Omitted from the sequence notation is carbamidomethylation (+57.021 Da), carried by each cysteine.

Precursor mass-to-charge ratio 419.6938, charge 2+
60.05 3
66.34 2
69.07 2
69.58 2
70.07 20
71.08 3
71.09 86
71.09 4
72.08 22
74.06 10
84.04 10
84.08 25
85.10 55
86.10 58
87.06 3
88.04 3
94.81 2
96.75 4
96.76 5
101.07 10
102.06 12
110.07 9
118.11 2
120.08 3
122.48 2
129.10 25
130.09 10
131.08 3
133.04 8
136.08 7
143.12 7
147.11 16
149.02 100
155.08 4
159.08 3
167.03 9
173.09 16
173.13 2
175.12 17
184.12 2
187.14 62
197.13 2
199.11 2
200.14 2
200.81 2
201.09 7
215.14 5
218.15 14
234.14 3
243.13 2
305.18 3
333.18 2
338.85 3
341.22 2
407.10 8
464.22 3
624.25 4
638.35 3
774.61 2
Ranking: {"TLCMDAK": 0.95}
Error: +0.7 ppm
Bonds covered: 5 of 6
Measured neutral mass: 837.373 Da
Residues whose order the peaks leave open: T1-L2
Peak annotations:
m/z 74.06: a1
m/z 84.08: K-NH3 immonium
m/z 86.10: L/I immonium
m/z 88.04: D immonium
m/z 129.10: y1-H2O
m/z 130.09: y1-NH3
m/z 133.04: C(cam) immonium
m/z 147.11: y1
m/z 187.14: a2
m/z 197.13: b2-H2O
m/z 200.14: y2-H2O
m/z 215.14: b2
m/z 218.15: y2
m/z 333.18: y3
m/z 407.10: int CMD
m/z 464.22: y4
m/z 624.25: y5

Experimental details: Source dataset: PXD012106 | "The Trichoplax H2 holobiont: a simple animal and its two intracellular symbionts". The sample was taken from Trichoplax sp. H2. Protease used: trypsin. Spectra were acquired by HCD fragmentation; the instrument was Q Exactive.